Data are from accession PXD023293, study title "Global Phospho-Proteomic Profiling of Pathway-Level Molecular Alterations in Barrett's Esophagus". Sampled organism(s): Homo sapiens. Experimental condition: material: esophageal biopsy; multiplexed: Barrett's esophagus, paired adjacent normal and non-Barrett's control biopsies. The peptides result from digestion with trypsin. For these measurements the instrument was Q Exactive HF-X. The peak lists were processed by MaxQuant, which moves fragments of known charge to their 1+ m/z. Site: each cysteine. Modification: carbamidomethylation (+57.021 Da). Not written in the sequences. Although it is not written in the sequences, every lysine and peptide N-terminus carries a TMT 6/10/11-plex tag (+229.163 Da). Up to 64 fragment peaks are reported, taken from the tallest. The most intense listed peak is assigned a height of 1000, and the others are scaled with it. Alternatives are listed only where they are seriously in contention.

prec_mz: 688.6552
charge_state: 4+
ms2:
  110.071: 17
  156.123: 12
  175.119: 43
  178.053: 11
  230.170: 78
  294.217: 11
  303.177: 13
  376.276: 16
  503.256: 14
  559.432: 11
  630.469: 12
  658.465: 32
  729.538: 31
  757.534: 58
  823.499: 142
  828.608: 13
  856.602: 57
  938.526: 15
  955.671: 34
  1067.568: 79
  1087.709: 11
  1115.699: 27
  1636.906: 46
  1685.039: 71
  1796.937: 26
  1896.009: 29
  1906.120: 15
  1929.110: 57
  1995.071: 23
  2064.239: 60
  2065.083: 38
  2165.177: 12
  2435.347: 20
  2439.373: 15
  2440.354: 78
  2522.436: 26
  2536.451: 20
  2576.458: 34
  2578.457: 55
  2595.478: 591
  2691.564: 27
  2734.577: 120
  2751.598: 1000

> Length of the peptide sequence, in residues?
It has 15 residues.

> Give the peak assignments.
175.119 is y1 | 303.177 is y2 | 823.499 is y4 | 938.526 is y5 | 1067.568 is y6 | 1636.906 is y9 | 1796.937 is y10 | 1896.009 is y11 | 1995.071 is y12 | 2165.177 is y14 | 294.217 is b1^2 | 658.465 is b2 | 757.534 is b3 | 856.602 is b4 | 955.671 is b5 | 1115.699 is b6 | 1685.039 is b9 | 1929.110 is b11 | 559.432 is a1 | 630.469 is a2 | 729.538 is a3 | 828.608 is a4 | 1087.709 is a6 | 2751.598 is prec | 230.170 is whole tag

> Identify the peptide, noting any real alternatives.
1. KAVVVCPKDEDYKQR - 99%

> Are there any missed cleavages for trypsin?
It contains 3, located after K1, K8 and K13.

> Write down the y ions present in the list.
y1, y2, y4, y5, y6, y9, y10, y11, y12 and y14.

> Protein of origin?
Heterogeneous nuclear ribonucleoprotein U (HNRNPU, Q00839), residues 602 to 616.

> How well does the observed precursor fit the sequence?
The deviation from the calculated m/z of 688.6554 is -0.3 ppm.